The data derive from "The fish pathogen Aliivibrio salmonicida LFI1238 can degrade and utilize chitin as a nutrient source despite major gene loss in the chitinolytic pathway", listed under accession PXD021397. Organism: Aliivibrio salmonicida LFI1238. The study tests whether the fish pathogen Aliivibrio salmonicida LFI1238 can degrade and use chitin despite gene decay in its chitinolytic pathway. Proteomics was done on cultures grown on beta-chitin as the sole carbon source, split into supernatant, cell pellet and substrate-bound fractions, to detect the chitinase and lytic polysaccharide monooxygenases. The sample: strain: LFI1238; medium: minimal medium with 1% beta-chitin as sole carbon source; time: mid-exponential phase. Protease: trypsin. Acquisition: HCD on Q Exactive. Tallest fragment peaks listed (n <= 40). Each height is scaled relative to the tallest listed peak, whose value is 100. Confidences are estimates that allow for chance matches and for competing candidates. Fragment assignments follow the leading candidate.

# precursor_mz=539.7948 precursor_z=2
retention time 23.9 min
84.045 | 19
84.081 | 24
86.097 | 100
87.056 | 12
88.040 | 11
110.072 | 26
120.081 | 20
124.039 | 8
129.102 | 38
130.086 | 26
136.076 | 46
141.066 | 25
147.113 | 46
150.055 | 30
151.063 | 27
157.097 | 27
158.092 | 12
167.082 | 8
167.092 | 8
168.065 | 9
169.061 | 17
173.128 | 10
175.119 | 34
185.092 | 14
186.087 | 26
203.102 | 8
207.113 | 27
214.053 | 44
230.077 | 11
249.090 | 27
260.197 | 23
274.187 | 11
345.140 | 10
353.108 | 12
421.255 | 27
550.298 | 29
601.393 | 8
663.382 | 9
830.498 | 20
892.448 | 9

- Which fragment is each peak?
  [(84.045, "imm(Q-NH3)"), (84.081, "imm(K-NH3)"), (86.097, "imm(L/I)"), (88.040, "imm(D)"), (129.102, "y1-H2O"), (130.086, "y1-NH3"), (147.113, "y1"), (185.092, "b2-CH4SO"), (249.090, "b2"), (260.197, "y2"), (345.140, "internal-TQD"), (601.393, "y5"), (830.498, "y7")]

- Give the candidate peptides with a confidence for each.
  TM(ox)TQDLLLK
Conf.: 99%
Another precursor seems to contribute: ANDNLEFVR [z=2] - y1 175.119, b2 186.087, y2 274.187, y3 421.255, y4 550.298, y5 663.382, y7 892.448